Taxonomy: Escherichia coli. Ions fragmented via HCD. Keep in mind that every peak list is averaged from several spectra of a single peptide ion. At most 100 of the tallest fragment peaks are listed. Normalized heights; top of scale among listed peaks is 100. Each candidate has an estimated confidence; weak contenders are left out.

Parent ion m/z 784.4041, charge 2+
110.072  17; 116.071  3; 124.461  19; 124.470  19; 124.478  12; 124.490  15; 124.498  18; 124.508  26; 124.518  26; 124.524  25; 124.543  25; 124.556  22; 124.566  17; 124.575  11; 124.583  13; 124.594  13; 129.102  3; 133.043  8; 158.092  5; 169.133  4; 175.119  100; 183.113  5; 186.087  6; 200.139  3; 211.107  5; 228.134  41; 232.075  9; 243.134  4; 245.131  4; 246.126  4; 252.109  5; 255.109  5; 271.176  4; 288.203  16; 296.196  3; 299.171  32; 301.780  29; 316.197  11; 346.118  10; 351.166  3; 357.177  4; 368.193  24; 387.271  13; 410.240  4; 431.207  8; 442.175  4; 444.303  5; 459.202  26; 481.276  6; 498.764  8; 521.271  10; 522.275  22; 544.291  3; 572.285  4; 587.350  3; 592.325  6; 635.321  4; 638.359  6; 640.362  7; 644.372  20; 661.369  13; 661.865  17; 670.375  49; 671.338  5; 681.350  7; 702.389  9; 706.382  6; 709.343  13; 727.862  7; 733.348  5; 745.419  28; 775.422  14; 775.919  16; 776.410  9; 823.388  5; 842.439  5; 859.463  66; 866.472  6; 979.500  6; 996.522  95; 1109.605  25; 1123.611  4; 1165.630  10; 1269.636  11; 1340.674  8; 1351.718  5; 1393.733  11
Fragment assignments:
175.119 y1 +R
288.203 y2 +I
387.271 y3 +V
587.350 y5 +AE
644.372 y6 +G
745.419 y7 +T
859.463 y8 +N
996.522 y9 +H
498.764 y9²⁺
1109.605 y10 +I
1269.636 y11 +C[Carbamidomethyl]
635.321 y11²⁺
1340.674 y12 +A
727.862 y13²⁺ +N
228.134 b2 +IN
299.171 b3 +A
459.202 b4 +C[Carbamidomethyl]
572.285 b5 +I
709.343 b6 +H
823.388 b7 +N
158.092 y1-NH3
842.439 y8-NH3
979.500 y9-NH3
211.107 b2-NH3
442.175 b4-NH3
200.139 a2
271.176 a3
431.207 a4
544.291 a5
681.350 a6
186.087 internal NA
232.075 internal AC[Carbamidomethyl]
252.109 internal HN
346.118 internal NAC[Carbamidomethyl]
357.177 internal GAEV
110.072 immonium H
133.043 immonium C(cam)
Proposed sequence: INAC[Carbamidomethyl]IHNTGAEVIR
Assignment confidence: 99%
PTMs: carbamidomethylation on C4
Chemical formula: C65H110N22O21S
Monoisotopic mass: 1566.7937 Da
Order not shown by the fragments: A10-E11